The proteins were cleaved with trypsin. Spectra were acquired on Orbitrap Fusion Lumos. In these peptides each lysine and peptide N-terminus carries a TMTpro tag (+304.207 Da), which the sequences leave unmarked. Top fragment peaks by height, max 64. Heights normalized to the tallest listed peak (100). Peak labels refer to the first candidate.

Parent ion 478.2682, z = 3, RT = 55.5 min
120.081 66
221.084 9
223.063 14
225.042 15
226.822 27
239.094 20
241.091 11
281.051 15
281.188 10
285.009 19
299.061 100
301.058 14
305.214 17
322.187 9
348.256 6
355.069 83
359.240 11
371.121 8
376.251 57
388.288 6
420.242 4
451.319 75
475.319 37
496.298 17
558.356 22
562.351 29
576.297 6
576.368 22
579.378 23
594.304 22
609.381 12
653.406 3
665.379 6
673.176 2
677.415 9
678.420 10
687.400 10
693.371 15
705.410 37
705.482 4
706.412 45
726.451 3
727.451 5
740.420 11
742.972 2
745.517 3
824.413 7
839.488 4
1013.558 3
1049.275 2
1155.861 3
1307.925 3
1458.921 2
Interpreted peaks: 359.240 [y3 +LAR], 496.298 [y4 +H], 609.381 [y5 +L], 740.420 [y6 +M], 839.488 [y7 +V], 1013.558 [y9 +SS], 420.242 [b1 +D], 594.304 [b3 +SS], 693.371 [b4 +V], 824.413 [b5 +M], 576.297 [b3-H2O], 665.379 [a4], 305.214 [cleaved tag]
Proposed peptide: DSSVMLHLAR
Match confidence: 90%
Modifications: only the fixed ones | Formula: C55[13C]7H106N16[15N]2O18S | Explained intensity: 14% | Backbone bonds with an ion: 6 of 9 | Precursor neutral mass: 1431.783 Da | Residues whose order the peaks leave open: L8-R10